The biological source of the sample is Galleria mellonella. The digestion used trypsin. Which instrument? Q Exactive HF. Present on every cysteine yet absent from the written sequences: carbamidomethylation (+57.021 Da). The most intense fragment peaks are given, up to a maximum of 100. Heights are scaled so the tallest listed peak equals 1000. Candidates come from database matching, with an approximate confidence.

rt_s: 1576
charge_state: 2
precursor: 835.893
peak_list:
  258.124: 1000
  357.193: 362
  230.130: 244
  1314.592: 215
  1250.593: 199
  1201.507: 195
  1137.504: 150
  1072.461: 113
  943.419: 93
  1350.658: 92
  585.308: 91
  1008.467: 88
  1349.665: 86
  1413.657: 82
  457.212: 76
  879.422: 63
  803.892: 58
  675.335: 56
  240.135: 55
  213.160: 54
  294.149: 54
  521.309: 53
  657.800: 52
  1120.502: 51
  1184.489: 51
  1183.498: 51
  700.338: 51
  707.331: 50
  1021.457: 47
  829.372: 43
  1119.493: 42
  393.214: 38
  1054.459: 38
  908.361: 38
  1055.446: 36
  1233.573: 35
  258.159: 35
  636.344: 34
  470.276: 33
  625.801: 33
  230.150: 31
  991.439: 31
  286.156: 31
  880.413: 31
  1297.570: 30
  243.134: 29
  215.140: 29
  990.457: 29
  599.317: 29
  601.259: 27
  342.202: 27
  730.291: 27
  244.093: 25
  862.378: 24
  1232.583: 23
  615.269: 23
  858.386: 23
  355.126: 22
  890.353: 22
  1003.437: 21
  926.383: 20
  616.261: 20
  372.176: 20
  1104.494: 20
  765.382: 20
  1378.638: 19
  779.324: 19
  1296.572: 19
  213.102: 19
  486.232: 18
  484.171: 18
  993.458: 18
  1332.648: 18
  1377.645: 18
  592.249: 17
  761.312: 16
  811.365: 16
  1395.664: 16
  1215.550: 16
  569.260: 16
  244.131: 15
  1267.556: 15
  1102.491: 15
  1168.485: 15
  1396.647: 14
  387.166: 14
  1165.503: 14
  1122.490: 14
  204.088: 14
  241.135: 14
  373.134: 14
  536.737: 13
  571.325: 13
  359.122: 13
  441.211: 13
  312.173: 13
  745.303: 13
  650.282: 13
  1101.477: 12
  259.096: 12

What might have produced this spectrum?
AWVLEENEDKYM[+15.9949]K
Posterior probability: 99%

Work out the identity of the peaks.
213.16 -> int VL; 215.14 -> int LE-CO; 230.13 -> a2; 230.15 -> y2-CH4SO; 243.13 -> int LE; 244.09 -> int EN; 244.13 -> int DK; 258.12 -> b2; 258.16 -> int WV-CO; 286.16 -> int WV; 294.15 -> y2; 342.20 -> int VLE; 355.13 -> int EEN-H2O; 357.19 -> b3; 359.12 -> int NED; 372.18 -> int LEE; 373.13 -> int EEN; 393.21 -> y3-CH4SO; 457.21 -> y3; 470.28 -> b4; 521.31 -> y4-CH4SO; 536.74 -> y8++; 569.26 -> y9-CH4SO++; 571.33 -> a5; 585.31 -> y4; 592.25 -> y9-H2O++; 599.32 -> b5; 601.26 -> y9++; 625.80 -> y10-CH4SO++; 657.80 -> y10++; 675.34 -> y11-CH4SO++; 700.34 -> y5; 707.33 -> y11++; 765.38 -> y6-CH4SO; 803.89 -> precursor-CH4SO++; 811.37 -> y6-H2O; 829.37 -> y6; 879.42 -> y7-CH4SO; 926.38 -> y7-NH3; 943.42 -> y7; 1008.47 -> y8-CH4SO; 1054.46 -> y8-H2O; 1055.45 -> y8-NH3; 1072.46 -> y8; 1137.50 -> y9-CH4SO; 1183.50 -> y9-H2O; 1184.49 -> y9-NH3; 1201.51 -> y9; 1250.59 -> y10-CH4SO; 1296.57 -> y10-H2O; 1297.57 -> y10-NH3; 1314.59 -> y10; 1349.67 -> y11-CH4SO; 1350.66 -> y11-CH4SO isotope; 1377.65 -> b11; 1378.64 -> b11 isotope; 1395.66 -> y11-H2O; 1396.65 -> y11-NH3; 1413.66 -> y11